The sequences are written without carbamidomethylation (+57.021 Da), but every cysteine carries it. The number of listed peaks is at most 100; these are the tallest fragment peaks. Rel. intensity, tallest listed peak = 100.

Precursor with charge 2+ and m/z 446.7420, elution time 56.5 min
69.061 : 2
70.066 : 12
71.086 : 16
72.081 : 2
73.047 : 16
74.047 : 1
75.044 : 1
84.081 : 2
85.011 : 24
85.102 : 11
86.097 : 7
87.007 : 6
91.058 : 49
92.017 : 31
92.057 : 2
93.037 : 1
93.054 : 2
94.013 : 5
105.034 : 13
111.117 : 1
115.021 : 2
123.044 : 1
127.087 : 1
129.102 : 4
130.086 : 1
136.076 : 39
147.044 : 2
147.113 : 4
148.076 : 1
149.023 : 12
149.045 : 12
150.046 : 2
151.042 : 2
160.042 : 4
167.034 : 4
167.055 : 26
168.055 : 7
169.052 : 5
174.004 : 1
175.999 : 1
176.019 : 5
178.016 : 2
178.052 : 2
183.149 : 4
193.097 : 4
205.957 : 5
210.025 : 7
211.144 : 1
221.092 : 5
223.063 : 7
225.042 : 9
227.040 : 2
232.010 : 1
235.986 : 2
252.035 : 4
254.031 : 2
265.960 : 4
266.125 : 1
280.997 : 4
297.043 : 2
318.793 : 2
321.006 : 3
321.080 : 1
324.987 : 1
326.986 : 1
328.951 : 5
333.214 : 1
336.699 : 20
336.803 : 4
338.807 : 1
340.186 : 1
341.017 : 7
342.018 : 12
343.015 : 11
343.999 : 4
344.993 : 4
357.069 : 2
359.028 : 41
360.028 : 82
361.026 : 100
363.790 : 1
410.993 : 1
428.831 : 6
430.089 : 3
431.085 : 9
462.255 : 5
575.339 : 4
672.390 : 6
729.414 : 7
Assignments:
y1: 147.113
y3: 333.214
y4: 462.255
y5: 575.339
y6: 672.390
y6 2+: 336.699
y7: 729.414
b2: 221.092
y1-H2O: 129.102
y1-NH3: 130.086
a2: 193.097
immonium P: 70.066
immonium V: 72.081
immonium K-NH3: 84.081
immonium L/I: 86.097
immonium Y: 136.076
Putative IDs:
#1 YGPIESVK - near certain
Modifications: none
Elemental formula: C41H65N9O13
Precursor mass error: -0.8 ppm
Intensity explained: 16%
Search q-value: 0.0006
Observed mass: 891.469 Da
Residues the ladder does not order: S6-V7

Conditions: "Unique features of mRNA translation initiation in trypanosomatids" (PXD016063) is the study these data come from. Species in the dataset: Leishmania tarentolae and Trypanosoma cruzi strain CL Brener. Proteolysis: trypsin. Run on Q Exactive.